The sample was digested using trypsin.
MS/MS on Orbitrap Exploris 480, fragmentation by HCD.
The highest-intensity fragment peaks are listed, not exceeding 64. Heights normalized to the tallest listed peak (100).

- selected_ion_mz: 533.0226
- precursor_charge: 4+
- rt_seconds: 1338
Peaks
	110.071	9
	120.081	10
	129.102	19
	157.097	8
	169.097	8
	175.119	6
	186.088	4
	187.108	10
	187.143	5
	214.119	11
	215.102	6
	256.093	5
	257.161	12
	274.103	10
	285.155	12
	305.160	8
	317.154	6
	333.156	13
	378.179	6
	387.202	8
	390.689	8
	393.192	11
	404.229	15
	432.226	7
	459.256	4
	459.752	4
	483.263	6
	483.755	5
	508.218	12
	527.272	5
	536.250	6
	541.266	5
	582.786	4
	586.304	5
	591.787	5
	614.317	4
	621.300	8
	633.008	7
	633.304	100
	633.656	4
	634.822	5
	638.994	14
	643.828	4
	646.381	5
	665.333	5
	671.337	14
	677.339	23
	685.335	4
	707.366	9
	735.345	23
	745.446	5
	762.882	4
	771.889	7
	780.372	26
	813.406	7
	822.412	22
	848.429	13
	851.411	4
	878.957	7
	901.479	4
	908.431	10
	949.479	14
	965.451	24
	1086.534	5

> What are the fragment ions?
{"110.071": "imm. H", "175.119": "y(1)", "187.108": "a(2)", "215.102": "b(2)", "256.093": "int. DGT-18", "274.103": "int. DGT", "393.192": "y(3)", "508.218": "y(4)", "586.304": "y(15)^3", "621.300": "y(5)", "638.994": "y(17)^3", "677.339": "y(18)^3", "707.366": "y(12)^2", "735.345": "y(6)", "762.882": "y(13)-18^2", "771.889": "y(13)^2", "813.406": "y(14)-18^2", "822.412": "y(14)^2", "848.429": "y(7)", "878.957": "y(15)^2", "949.479": "y(8)", "1086.534": "y(9)"}

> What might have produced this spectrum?
VDGTLTEKQAHTLNIDMSR - 99%

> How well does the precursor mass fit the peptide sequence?
By calculation the m/z is 533.0218, which means an error of +1.4 ppm.